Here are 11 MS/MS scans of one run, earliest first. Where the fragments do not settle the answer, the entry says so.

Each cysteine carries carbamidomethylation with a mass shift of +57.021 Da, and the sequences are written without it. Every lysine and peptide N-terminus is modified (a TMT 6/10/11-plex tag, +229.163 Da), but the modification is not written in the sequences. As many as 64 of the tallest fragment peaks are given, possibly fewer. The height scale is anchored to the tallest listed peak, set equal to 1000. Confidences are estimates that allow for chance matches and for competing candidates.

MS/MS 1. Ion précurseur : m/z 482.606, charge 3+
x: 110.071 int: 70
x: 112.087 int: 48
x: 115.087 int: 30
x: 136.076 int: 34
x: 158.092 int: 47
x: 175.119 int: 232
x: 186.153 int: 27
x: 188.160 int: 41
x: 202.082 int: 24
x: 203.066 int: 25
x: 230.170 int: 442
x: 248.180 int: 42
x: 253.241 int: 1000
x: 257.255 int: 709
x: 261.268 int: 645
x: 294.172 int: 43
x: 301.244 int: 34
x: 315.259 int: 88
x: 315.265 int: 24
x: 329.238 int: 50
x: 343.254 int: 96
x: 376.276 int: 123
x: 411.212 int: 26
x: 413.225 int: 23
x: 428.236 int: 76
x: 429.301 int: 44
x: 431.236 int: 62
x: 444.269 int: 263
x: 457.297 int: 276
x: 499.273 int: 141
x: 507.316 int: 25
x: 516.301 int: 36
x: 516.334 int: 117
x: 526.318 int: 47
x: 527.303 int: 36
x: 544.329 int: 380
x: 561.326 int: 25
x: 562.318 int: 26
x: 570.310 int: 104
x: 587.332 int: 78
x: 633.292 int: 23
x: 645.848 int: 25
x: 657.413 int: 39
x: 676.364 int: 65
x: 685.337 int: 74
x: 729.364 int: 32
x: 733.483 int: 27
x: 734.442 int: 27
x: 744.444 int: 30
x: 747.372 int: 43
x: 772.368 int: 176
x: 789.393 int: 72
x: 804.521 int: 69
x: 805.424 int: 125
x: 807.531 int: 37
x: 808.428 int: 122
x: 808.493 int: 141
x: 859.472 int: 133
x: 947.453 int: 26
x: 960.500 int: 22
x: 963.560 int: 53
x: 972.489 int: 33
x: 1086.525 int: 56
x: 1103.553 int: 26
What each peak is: y1 (175.119), y4 (516.301), y5 (587.332), y5 2+ (294.172), y7 (789.393), y10 (1103.553), b1 (343.254), b2 (457.297), b3 (544.329), b4 (657.413), b5 (744.444), b6 (859.472), y1-NH3 (158.092), y3-NH3 (428.236), y4-NH3 (499.273), y5-NH3 (570.310), y6-NH3 (685.337), y7-NH3 (772.368), y9-NH3 (972.489), y10-NH3 (1086.525), b3-H2O (526.318), b3-NH3 (527.303), a1 (315.259), a2 (429.301), a3 (516.334), internal AANR (413.225), Imm-R-NH3 (112.087), whole tag (230.170)
Sequences that fit:
1. LNSLSDAANRR, probability 0.99
Share of listed intensity explained: 42% | Organism: Mytilus galloprovincialis | Residues whose order the peaks leave open: A8-R10

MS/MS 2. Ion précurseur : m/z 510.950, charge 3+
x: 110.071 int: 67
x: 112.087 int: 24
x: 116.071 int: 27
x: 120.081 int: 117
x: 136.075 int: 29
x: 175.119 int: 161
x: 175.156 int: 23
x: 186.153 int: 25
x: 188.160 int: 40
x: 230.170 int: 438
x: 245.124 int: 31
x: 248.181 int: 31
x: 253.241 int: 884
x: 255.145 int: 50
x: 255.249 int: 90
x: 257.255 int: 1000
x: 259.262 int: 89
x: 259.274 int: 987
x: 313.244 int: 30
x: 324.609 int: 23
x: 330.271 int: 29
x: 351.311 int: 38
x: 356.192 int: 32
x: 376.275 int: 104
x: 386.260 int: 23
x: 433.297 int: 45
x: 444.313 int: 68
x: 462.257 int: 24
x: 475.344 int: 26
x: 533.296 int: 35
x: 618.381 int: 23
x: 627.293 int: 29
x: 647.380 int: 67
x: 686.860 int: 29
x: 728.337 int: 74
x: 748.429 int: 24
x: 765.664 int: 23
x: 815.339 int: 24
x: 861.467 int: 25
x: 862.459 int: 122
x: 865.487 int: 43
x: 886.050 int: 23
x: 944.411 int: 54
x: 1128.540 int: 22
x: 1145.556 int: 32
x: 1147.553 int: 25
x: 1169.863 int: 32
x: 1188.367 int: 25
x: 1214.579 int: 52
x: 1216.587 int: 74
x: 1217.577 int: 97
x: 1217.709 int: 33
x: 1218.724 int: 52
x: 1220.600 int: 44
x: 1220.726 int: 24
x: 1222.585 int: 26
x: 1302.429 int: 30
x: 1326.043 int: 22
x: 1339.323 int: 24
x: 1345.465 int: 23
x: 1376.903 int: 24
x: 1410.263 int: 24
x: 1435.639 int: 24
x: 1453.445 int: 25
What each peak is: y1 (175.119), y5 (627.293), y6 (728.337), y8 (944.411), y2-NH3 (245.124), Imm-R-NH3 (112.087), Imm-F (120.081), whole tag (230.170)
Sequences that fit:
1. KSETSMFSR, probability 0.90
Share of listed intensity explained: 16% | Organism: Mytilus galloprovincialis | Residues whose order the peaks leave open: S2-E3, S5-S8

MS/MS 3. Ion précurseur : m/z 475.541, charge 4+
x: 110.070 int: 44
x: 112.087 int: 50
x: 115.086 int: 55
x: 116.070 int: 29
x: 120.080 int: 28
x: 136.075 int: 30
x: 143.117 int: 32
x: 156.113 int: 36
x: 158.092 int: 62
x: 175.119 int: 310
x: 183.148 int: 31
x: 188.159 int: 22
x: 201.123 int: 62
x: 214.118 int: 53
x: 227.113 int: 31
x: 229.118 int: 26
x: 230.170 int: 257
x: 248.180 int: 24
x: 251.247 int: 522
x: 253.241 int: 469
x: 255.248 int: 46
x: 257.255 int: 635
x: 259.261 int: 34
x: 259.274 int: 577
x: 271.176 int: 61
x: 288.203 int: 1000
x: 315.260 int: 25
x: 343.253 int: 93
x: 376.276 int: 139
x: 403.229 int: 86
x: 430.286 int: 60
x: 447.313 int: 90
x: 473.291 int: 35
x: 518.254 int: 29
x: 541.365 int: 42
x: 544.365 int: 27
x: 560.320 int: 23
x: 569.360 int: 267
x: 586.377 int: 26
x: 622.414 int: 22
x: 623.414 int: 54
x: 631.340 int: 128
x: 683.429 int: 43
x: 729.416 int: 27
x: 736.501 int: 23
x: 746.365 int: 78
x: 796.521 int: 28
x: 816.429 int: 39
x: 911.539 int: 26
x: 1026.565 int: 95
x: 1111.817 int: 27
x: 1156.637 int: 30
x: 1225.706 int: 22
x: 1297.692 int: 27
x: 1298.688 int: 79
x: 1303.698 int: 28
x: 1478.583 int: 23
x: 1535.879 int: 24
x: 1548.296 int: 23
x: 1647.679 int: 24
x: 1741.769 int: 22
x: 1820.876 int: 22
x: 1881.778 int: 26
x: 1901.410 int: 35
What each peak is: y1 (175.119), y2 (288.203), y3 (403.229), y4 (518.254), y5 (631.340), y6 (746.365), b1 (343.253), b2 (430.286), b5 (796.521), y1-NH3 (158.092), y2-NH3 (271.176), b3-NH3 (569.360), a1 (315.260), internal LKD (586.377), internal PLKD (683.429), internal PLKDLD (911.539), Imm-R-NH3 (112.087), whole tag (230.170)
Sequences that fit:
1. LSRPLKDLDDIR, probability 0.99
Share of listed intensity explained: 41% | Residues whose order the peaks leave open: R3-L5

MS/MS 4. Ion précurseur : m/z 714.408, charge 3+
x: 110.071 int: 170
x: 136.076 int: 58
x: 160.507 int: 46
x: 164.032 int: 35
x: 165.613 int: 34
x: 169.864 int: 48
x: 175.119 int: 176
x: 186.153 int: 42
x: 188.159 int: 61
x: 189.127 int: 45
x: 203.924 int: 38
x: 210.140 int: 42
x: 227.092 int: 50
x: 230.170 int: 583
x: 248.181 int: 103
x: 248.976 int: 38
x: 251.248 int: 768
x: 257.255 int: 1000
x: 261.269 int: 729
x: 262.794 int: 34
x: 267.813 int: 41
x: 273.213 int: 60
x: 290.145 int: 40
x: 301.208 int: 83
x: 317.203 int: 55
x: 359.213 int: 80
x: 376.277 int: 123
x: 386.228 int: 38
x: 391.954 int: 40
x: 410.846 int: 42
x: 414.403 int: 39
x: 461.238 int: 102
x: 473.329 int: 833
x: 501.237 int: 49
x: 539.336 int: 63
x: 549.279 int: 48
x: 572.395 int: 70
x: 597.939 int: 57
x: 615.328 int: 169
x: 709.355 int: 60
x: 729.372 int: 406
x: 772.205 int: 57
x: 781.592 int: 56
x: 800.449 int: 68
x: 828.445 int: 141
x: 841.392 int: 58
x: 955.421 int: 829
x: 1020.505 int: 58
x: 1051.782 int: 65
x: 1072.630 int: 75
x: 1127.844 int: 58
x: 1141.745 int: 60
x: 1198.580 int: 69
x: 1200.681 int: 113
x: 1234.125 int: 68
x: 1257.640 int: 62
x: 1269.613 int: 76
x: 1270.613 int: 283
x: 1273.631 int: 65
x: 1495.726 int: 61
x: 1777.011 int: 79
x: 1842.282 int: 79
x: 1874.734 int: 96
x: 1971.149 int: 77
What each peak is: y1 (175.119), y2 (290.145), y4 (501.237), y7 (1072.630), y8 (1200.681), b1 (359.213), b4 (615.328), b5 (729.372), b6 (828.445), a6 (800.449), whole tag (230.170)
Sequences that fit:
1. EAANNVIQTLKPNDR, probability 0.45
2. EAANNVLQTLKPNDR, probability 0.45
These differ only by I and L, which have the same mass.

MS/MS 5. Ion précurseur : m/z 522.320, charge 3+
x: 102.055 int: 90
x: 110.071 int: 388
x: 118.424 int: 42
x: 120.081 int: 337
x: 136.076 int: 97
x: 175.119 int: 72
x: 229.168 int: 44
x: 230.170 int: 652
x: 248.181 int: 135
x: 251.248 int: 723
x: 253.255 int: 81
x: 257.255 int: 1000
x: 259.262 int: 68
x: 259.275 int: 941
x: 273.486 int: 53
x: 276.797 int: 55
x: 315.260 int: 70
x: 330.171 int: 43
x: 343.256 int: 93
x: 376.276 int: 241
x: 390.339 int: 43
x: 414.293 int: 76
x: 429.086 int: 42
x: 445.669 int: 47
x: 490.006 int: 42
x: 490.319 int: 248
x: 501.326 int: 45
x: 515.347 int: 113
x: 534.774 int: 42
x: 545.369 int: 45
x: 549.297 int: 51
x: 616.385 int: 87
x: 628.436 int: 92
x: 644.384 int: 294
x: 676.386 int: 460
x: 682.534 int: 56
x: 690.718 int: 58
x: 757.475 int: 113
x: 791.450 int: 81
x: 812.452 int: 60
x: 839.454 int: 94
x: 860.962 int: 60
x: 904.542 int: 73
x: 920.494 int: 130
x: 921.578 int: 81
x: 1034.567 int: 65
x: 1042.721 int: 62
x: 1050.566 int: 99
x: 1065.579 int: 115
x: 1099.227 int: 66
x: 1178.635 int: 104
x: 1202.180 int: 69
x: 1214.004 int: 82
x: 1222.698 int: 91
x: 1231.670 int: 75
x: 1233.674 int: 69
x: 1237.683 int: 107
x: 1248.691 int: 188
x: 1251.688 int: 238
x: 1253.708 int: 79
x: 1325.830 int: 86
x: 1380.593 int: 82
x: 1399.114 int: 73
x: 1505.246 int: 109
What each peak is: y1 (376.276), y5 (921.578), y8 (1222.698), b1 (343.256), b2 (414.293), b3 (515.347), b4 (644.384), b5 (791.450), b6 (920.494), y3-NH3 (628.436), y4-NH3 (757.475), y5-NH3 (904.542), a1 (315.260), a4 (616.385), Imm-E (102.055), Imm-F (120.081), whole tag (230.170)
Sequences that fit:
1. LATEFELRK, probability 0.99
Share of listed intensity explained: 28% | Residues whose order the peaks leave open: L7-R8

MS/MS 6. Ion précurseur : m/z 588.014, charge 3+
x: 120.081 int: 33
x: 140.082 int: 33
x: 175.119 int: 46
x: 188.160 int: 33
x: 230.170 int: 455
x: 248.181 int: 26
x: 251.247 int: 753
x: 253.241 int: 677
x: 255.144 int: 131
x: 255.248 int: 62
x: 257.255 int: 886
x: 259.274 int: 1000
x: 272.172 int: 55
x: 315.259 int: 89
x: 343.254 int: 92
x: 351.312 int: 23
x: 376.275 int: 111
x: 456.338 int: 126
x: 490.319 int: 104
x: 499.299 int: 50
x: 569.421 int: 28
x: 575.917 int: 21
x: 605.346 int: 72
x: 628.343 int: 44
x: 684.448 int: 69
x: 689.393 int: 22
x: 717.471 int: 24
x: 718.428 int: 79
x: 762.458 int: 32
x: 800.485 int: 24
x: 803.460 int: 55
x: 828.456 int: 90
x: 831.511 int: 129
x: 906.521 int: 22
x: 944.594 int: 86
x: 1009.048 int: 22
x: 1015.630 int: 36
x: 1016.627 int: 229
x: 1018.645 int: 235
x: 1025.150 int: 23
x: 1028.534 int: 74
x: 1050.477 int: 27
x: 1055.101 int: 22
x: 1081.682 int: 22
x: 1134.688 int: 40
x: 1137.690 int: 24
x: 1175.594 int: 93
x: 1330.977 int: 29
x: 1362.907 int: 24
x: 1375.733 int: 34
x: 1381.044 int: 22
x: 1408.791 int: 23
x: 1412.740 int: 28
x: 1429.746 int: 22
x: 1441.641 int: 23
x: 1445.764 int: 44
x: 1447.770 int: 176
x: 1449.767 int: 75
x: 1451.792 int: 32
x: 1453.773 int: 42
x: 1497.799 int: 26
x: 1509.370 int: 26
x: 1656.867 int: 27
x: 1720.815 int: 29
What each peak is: y1 (175.119), y2 (272.172), y4 (499.299), y5 (628.343), y7 (828.456), y9 (1028.534), y10 (1175.594), b6 (1134.688), b8 2+ (689.393), y2-NH3 (255.144), b2-NH3 (717.471), Imm-F (120.081), whole tag (230.170)
Sequences that fit:
1. KFAESLENLPR, probability 0.90
Share of listed intensity explained: 16% | Organism: Mytilus galloprovincialis | Residues whose order the peaks leave open: A3-E4, S5-L6

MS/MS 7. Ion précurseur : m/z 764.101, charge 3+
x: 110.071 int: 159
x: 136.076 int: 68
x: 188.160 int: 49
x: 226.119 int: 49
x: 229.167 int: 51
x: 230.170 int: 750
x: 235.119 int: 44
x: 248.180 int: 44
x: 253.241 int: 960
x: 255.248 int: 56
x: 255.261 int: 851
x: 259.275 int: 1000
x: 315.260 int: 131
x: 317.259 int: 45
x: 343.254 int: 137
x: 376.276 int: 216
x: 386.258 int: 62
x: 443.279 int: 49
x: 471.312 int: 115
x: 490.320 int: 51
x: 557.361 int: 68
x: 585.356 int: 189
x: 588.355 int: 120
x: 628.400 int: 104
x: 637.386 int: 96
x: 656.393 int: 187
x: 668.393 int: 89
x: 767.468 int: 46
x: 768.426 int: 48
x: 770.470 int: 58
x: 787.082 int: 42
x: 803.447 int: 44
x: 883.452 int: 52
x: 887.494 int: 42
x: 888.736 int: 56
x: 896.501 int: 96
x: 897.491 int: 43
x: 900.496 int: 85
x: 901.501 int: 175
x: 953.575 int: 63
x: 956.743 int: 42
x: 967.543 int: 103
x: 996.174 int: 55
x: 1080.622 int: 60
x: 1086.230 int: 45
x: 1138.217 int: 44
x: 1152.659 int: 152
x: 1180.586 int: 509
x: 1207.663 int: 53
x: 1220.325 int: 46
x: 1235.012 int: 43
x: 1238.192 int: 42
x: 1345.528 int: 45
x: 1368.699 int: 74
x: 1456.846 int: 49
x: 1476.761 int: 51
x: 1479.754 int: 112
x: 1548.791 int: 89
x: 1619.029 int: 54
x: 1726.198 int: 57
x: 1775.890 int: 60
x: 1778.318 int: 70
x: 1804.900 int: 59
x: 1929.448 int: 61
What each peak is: y1 (376.276), y2 (490.320), y3 (637.386), y4 (768.426), y5 (883.452), y8 (1180.586), b1 (343.254), b2 (471.312), b3 (585.356), b4 (656.393), a1 (315.260), a3 (557.361), a4 (628.400), whole tag (230.170)
Sequences that fit:
1. IQNAPKPAEDMFNK, probability 0.99
Share of listed intensity explained: 31% | Organism: Mytilus galloprovincialis | Residues whose order the peaks leave open: P5-K6, P7-E9

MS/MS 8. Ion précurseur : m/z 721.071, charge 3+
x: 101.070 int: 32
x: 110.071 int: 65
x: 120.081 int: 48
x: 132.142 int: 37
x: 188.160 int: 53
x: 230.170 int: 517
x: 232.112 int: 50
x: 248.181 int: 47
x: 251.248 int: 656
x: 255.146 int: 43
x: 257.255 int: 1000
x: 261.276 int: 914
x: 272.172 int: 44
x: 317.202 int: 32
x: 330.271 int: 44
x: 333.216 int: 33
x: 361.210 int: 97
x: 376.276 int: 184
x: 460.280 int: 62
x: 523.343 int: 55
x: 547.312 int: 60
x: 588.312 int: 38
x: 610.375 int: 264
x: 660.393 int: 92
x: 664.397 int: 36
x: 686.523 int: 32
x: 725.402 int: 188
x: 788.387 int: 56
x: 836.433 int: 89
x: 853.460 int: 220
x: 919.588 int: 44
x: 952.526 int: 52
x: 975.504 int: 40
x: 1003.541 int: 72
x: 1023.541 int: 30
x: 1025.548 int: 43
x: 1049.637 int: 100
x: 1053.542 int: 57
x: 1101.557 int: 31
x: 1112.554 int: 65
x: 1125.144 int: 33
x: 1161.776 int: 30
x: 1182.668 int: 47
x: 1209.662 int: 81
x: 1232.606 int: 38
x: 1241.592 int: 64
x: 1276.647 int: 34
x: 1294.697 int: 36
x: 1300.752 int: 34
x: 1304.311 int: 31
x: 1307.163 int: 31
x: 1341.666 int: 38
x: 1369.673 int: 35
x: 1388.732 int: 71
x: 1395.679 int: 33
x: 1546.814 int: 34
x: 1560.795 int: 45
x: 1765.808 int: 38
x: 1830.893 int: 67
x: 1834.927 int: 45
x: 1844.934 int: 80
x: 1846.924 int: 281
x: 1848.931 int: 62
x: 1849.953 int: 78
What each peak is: y1 (376.276), y2 (523.343), y3 (610.375), y4 (725.402), y5 (853.460), y6 (952.526), y7 (1112.554), y8 (1241.592), b1 (317.202), b5 (1049.637), b6 (1209.662), y5-NH3 (836.433), Imm-Q (101.070), Imm-F (120.081), whole tag (230.170)
Sequences that fit:
1. SKFVECVQDSFK, probability 0.99
Share of listed intensity explained: 29% | Organism: Mytilus galloprovincialis | Residues whose order the peaks leave open: K2-V4

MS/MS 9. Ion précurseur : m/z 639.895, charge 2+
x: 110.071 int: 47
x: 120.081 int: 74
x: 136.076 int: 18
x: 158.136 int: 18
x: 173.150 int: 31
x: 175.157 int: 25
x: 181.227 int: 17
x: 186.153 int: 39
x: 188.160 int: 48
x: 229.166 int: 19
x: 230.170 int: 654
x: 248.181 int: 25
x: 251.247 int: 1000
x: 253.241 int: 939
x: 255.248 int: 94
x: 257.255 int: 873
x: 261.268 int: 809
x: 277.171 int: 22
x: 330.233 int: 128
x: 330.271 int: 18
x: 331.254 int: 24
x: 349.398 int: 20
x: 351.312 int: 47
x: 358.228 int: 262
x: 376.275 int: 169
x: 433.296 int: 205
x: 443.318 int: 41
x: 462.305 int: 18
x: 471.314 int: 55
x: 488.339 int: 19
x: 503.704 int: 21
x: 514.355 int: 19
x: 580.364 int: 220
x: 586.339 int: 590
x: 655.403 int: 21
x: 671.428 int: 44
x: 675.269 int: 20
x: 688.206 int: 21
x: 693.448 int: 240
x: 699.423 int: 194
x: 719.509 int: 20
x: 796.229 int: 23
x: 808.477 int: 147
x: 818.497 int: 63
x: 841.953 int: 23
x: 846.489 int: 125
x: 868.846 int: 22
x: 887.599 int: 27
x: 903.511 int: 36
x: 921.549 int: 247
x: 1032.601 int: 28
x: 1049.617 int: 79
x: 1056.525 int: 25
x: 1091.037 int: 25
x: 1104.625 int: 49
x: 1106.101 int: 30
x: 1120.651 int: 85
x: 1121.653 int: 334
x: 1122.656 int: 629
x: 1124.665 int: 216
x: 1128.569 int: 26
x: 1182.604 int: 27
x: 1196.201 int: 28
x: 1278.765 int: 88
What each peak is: y1 (376.275), y2 (433.296), y3 (580.364), y4 (693.448), y5 (808.477), b1 (358.228), b2 (471.314), b3 (586.339), b4 (699.423), b5 (846.489), b6 (903.511), a1 (330.233), a2 (443.318), a4 (671.428), a5 (818.497), Imm-F (120.081), whole tag (230.170)
Sequences that fit:
1. QLDLFGK, probability 0.99
Share of listed intensity explained: 34% | Residues whose order the peaks leave open: none

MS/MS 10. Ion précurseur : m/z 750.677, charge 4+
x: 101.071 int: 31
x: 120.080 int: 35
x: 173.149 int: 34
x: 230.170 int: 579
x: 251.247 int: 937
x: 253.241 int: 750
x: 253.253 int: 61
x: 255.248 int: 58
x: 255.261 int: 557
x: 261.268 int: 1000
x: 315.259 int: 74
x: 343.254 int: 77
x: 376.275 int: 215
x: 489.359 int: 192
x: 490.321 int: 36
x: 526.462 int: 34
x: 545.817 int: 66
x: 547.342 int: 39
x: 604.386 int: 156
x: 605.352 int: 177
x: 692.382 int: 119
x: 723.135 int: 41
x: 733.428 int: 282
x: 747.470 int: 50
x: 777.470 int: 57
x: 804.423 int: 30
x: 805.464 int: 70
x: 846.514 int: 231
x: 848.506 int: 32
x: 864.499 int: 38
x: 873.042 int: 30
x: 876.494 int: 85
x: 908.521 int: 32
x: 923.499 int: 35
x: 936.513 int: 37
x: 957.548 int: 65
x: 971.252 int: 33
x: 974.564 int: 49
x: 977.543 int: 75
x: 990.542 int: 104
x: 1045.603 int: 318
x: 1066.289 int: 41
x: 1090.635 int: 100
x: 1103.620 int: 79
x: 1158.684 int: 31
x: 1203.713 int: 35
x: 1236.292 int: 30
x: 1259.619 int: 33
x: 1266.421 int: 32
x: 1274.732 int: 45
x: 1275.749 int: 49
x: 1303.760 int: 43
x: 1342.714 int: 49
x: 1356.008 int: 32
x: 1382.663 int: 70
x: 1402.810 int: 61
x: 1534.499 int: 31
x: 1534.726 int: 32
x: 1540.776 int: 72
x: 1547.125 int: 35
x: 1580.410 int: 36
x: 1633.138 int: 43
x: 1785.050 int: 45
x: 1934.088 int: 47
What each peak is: y1 (376.275), y3 (547.342), b1 (343.254), b2 (490.321), b3 (605.352), b4 (692.382), b5 (805.464), b6 (876.494), b7 (990.542), b8 (1103.620), a1 (315.259), a5 (777.470), Imm-F (120.080), whole tag (230.170)
Sequences that fit:
1. LFDSLANLKFEEDDKGNK, probability 0.90
Share of listed intensity explained: 22% | Residues whose order the peaks leave open: K9-K15, G16-N17
Probable co-eluting peptide: KCTELIAQLEDLK (3+, m/z 750.11): y2 (489.359), y3 (604.386), y4 (733.428), y5 (846.514), b3 (848.506), b4 (977.543), y7 (1045.603), b5 (1090.635), b6 (1203.713), b8 (1402.810)

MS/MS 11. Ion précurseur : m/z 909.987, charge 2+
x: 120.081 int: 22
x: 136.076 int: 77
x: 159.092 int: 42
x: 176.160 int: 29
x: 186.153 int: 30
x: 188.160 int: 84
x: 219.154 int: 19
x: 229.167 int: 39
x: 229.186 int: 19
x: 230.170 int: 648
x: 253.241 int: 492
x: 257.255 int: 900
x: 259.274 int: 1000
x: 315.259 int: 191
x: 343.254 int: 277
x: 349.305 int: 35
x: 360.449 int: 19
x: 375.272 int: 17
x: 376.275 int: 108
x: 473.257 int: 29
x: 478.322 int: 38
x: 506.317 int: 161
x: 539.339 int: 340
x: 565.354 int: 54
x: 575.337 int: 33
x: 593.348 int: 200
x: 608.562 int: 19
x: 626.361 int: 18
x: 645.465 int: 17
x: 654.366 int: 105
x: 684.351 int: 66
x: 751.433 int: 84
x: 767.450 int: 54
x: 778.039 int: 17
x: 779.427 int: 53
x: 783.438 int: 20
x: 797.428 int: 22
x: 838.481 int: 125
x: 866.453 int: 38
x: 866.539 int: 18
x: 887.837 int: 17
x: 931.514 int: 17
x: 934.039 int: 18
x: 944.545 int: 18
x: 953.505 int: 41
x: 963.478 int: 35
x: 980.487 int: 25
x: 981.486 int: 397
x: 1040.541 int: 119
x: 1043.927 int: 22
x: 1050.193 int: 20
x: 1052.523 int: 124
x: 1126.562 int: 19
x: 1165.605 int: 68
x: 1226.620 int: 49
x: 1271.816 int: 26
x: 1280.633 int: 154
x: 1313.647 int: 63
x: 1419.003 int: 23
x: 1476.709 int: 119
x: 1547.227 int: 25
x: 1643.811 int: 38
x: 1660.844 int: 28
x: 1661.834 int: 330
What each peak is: y1 (376.275), y2 (539.339), y3 (654.366), y4 (767.450), y5 (838.481), y6 (953.505), y7 (1040.541), y8 (1226.620), y9 (1313.647), y10 (1476.709), b1 (343.254), b2 (506.317), b3 (593.348), b4 (779.427), b5 (866.453), b6 (981.486), b7 (1052.523), b8 (1165.605), b9 (1280.633), b3-H2O (575.337), b6-H2O (963.478), a1 (315.259), a2 (478.322), a3 (565.354), a4 (751.433), Imm-Y (136.076), Imm-W (159.092), whole tag (230.170)
Sequences that fit:
1. LYSWSDALDYK, probability 0.99
Share of listed intensity explained: 52% | Residues whose order the peaks leave open: none

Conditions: The origin of the sample is Mytilus galloprovincialis. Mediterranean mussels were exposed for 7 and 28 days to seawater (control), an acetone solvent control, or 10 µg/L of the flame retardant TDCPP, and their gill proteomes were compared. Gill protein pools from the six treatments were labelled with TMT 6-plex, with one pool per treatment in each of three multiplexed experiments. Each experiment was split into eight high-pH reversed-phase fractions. The sample: run type: fraction series; material: gills; mixed conditions: control, solvent control (acetone) and TDCPP 10 µg/L at 7 and 28 days; extract: high pH reversed-phase peptide fraction; fraction: fraction 6. Protease used: trypsin. Measurements were performed with LTQ Orbitrap Elite as the instrument.